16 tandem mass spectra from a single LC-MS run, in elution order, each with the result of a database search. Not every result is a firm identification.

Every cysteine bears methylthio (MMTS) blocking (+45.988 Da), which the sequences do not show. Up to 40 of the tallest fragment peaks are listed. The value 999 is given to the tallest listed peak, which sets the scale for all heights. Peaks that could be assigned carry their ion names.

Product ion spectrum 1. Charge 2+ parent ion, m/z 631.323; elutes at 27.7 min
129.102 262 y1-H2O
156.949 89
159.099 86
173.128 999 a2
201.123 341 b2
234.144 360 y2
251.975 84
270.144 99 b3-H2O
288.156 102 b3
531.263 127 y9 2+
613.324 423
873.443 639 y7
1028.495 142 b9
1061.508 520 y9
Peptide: SLSTPQREESK, 0.90
Calculated mass: 1260.6310 Da; Cleavages seen: 4 of 10; Measured neutral mass: 1260.631 Da

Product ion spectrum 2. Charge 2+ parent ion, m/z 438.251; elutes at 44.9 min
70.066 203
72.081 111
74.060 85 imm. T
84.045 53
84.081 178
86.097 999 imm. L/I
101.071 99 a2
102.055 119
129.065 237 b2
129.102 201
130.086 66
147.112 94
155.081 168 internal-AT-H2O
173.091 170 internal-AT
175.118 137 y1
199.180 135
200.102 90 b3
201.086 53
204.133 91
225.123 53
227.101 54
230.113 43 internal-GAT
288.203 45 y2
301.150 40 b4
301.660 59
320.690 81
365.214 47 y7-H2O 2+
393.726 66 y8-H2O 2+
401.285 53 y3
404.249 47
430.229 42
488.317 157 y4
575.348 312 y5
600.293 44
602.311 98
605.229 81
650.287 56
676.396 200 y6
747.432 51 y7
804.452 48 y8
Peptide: AGATSSIIR, 0.99
Calculated mass: 874.4872 Da; Cleavages seen: 8 of 8; Measured neutral mass: 874.487 Da

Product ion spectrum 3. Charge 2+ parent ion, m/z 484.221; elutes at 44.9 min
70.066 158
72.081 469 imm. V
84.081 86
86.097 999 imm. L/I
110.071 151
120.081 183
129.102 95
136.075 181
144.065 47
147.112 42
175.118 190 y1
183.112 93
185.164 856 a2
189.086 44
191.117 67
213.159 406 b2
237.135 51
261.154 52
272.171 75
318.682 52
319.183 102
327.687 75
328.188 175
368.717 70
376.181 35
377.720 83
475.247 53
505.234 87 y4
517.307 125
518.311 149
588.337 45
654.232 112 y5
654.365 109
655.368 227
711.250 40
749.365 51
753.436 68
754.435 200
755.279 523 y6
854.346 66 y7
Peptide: IVTCSQDR, 0.99
Calculated mass: 966.4263 Da; Cleavages seen: 5 of 7; Measured neutral mass: 966.427 Da

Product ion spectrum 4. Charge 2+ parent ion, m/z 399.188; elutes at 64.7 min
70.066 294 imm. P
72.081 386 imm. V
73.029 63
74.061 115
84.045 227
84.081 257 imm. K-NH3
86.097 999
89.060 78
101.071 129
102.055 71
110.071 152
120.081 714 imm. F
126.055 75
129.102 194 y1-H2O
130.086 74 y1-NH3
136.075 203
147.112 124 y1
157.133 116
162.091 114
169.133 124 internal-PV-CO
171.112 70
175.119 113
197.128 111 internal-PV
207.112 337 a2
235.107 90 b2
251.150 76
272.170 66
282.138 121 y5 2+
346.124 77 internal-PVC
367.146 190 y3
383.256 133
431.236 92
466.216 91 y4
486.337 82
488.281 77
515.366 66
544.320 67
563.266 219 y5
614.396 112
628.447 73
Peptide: FSPVCAK, 0.99
Calculated mass: 796.3612 Da; Cleavages seen: 4 of 6; Measured neutral mass: 796.361 Da

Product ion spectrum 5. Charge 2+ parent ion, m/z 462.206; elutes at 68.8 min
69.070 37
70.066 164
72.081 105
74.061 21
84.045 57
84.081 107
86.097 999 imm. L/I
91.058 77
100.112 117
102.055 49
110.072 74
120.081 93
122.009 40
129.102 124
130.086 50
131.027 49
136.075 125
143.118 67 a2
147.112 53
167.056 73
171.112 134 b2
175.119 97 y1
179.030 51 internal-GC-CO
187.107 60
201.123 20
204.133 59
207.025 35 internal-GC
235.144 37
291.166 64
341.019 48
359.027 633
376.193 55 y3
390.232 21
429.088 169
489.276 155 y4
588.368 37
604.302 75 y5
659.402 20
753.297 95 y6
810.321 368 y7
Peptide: IGCDINSR, 0.99
Calculated mass: 922.4001 Da; Cleavages seen: 6 of 7; Measured neutral mass: 922.397 Da

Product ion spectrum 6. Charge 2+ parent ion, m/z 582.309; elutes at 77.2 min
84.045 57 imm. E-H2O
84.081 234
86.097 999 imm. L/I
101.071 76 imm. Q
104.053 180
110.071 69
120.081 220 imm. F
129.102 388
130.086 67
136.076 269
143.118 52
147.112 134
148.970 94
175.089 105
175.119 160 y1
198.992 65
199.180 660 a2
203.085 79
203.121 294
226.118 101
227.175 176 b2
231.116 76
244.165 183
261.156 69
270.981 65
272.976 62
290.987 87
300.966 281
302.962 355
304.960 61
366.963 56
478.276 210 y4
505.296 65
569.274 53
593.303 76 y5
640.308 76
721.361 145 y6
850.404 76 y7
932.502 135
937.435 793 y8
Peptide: LISEQDGVFR, 0.99
Calculated mass: 1162.5982 Da; Cleavages seen: 6 of 9; Measured neutral mass: 1162.603 Da

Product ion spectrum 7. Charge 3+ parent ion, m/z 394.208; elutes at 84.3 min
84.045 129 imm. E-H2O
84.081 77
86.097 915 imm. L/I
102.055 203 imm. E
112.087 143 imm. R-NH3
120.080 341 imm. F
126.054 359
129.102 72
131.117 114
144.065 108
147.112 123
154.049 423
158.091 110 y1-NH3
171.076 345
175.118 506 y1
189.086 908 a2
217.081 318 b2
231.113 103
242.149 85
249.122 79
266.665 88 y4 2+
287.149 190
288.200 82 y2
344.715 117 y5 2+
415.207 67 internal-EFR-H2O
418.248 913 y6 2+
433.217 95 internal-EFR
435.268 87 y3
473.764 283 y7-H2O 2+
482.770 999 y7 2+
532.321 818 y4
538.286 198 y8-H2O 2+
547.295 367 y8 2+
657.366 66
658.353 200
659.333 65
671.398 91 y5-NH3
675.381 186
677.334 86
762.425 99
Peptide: SEEFRPFIR, 0.99
Calculated mass: 1179.6037 Da; Cleavages seen: 8 of 8; Measured neutral mass: 1179.602 Da

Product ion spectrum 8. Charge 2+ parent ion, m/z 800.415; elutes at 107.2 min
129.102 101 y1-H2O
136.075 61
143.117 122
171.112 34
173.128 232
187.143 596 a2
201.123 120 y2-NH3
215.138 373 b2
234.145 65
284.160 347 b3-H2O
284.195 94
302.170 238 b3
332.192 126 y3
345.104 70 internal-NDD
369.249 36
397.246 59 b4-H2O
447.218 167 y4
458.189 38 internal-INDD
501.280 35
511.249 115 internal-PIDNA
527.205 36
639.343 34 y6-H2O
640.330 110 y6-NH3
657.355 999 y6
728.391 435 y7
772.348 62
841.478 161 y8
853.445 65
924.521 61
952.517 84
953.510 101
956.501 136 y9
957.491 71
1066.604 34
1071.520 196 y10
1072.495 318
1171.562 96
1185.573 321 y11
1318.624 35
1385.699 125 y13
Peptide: TLSINDDLAPIDNAK, 0.99
Calculated mass: 1598.8152 Da; Cleavages seen: 10 of 14; Measured neutral mass: 1598.815 Da

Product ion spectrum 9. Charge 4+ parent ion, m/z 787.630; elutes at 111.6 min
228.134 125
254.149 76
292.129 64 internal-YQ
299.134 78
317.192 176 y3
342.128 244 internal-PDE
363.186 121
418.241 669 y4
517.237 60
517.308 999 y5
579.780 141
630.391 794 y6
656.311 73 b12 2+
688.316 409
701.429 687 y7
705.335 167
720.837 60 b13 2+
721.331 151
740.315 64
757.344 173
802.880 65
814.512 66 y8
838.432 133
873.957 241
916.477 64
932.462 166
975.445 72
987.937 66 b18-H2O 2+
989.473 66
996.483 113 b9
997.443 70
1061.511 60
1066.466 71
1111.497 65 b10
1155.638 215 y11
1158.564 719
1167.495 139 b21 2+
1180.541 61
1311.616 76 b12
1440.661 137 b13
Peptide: KTHNESIGEDSIEYQSSSPDELALVTAAR, 0.90
Calculated mass: 3146.5004 Da; Cleavages seen: 11 of 28; Measured neutral mass: 3146.491 Da
Looks chimeric with: NITNDQAPSNFPENLNDLSEK (3+, m/z 787.37): 228.134: b2, 363.186: y3, 705.335: y6, 757.344: b7, 932.462: y8, 1061.511: y9, 1158.564: y10

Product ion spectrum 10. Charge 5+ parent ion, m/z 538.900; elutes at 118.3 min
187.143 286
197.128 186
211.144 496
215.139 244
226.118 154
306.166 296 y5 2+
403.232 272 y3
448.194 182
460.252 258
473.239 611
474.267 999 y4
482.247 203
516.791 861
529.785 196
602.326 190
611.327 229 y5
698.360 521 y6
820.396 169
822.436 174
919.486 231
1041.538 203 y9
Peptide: PPLPVLNRPQIHTSVTEISHAIDR, 0.60; none of these, 0.40
Measured neutral mass: 2689.464 Da

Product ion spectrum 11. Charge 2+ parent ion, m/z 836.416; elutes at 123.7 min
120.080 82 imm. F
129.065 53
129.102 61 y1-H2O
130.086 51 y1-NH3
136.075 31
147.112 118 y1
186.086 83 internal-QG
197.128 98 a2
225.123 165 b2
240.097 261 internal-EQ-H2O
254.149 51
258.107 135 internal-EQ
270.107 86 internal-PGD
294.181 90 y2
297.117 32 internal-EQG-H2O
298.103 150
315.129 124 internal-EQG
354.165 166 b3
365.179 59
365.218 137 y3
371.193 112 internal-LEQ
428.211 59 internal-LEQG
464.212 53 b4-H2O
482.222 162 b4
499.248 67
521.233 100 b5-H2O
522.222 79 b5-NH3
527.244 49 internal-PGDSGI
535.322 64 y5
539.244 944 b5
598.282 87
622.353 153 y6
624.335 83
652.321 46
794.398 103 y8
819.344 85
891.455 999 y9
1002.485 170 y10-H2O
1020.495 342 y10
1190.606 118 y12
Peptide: [Gln->pyro-Glu]-QLEQGIEPGDSGIAFK, 0.99
Calculated mass: 1670.8152 Da; Cleavages seen: 12 of 15; Measured neutral mass: 1670.817 Da

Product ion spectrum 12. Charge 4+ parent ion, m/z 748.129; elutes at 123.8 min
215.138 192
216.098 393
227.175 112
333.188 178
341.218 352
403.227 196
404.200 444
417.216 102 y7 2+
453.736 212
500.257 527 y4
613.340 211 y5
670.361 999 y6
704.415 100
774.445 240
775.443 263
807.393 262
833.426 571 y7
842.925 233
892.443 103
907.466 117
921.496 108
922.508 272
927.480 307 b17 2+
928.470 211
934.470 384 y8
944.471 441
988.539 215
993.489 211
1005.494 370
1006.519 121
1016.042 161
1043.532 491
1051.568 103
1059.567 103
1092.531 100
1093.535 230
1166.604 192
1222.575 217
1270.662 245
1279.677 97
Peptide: IKGVDREAYANHVTEVAMATYGLSHTR, 0.50; IKGVDRESYANHLAEVAMATYGLSHTR, 0.40
Measured neutral mass: 2988.487 Da

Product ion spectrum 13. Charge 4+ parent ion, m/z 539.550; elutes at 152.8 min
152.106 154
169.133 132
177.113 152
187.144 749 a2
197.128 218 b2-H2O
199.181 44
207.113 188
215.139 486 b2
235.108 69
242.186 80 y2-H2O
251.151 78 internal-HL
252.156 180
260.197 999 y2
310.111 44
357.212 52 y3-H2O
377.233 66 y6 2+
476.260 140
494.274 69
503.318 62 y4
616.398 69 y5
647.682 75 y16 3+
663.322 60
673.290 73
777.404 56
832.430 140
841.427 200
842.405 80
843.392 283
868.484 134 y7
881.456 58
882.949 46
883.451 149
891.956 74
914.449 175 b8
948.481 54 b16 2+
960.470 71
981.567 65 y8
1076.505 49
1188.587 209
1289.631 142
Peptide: LTLEEGRDFLLDHLKDIK, 0.90
Calculated mass: 2154.1685 Da; Cleavages seen: 8 of 17; Measured neutral mass: 2154.171 Da

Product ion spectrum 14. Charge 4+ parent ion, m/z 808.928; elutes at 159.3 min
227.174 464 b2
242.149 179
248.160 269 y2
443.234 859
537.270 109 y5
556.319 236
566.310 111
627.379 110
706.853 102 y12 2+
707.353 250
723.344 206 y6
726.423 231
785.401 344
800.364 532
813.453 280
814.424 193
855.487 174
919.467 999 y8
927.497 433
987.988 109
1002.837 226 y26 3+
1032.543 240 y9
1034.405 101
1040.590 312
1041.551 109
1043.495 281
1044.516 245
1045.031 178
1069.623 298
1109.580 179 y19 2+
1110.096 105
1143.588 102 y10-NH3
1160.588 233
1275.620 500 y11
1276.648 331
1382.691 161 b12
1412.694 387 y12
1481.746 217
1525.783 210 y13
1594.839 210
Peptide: ILDTTEQTLHTELLVIHDQLPVWSAMTK, 0.90
Calculated mass: 3231.6850 Da; Cleavages seen: 11 of 27; Measured neutral mass: 3231.683 Da

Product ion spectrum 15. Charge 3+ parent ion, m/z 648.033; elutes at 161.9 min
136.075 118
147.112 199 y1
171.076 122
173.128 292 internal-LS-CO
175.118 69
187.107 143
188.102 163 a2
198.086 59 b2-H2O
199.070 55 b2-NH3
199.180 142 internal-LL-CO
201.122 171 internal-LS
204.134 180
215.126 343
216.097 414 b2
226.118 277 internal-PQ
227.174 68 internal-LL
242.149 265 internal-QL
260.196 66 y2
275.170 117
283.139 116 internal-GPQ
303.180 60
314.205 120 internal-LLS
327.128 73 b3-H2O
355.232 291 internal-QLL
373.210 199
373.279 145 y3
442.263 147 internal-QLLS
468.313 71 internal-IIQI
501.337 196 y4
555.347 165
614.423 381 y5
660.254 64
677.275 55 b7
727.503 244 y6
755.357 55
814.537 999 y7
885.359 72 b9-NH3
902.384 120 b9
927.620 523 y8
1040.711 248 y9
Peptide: NTESSTGPQLLSIIQIIK, 0.99
Calculated mass: 1941.0783 Da; Cleavages seen: 11 of 17; Measured neutral mass: 1941.077 Da

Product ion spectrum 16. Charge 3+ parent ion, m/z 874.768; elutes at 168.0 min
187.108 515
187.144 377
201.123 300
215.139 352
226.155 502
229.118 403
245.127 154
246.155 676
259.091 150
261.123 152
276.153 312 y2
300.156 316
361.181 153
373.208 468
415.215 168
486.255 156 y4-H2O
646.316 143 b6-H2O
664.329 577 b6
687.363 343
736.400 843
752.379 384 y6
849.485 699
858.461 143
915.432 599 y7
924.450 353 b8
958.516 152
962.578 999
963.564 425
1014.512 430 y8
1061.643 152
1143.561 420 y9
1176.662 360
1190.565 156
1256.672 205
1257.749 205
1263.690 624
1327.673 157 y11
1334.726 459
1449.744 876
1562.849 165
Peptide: SFKDSVPYIEEALEVYFTEVEK, 0.90
Calculated mass: 2621.2789 Da; Cleavages seen: 8 of 21; Measured neutral mass: 2621.282 Da

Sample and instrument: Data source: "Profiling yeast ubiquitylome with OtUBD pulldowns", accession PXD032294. Species sampled: Saccharomyces cerevisiae. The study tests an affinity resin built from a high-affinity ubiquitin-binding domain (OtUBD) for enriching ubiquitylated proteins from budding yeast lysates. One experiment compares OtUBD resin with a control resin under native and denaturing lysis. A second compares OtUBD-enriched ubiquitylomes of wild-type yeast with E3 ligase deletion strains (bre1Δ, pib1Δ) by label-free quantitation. Enzymatic digestion was performed using trypsin. MS instrument: Q Exactive.